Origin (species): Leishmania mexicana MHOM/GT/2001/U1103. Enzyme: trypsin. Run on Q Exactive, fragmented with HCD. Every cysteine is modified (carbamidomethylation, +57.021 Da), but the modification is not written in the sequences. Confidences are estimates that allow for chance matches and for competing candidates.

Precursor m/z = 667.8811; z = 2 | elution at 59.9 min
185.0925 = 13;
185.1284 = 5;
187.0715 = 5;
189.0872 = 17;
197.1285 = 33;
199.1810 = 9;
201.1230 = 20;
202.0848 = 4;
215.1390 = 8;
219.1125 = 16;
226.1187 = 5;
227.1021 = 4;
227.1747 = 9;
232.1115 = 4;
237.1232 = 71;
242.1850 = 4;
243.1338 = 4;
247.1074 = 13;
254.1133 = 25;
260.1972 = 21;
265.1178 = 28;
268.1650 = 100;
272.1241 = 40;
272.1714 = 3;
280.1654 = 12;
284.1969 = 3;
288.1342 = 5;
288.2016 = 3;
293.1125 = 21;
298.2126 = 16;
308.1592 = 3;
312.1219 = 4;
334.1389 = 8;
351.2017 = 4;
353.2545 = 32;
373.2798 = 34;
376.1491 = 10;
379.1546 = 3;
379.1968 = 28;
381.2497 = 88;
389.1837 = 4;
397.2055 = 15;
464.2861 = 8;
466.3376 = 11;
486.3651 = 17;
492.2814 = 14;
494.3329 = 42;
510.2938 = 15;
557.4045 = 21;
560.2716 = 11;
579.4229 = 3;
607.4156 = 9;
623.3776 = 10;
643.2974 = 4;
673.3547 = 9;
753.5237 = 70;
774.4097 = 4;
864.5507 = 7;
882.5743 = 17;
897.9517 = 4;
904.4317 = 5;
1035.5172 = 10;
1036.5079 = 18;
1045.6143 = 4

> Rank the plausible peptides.
TSTYEPVAIILK - 0.99

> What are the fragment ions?
189.0872  b2
242.1850  y2-18
260.1972  y2
268.1650  int PVA
272.1241  b3-18
284.1969  int VAI
298.2126  int AII
373.2798  y3
381.2497  int PVAI
397.2055  int EPVA
486.3651  y4
494.3329  int PVAII
557.4045  y5
607.4156  int PVAIIL
753.5237  y7
864.5507  y8-18
882.5743  y8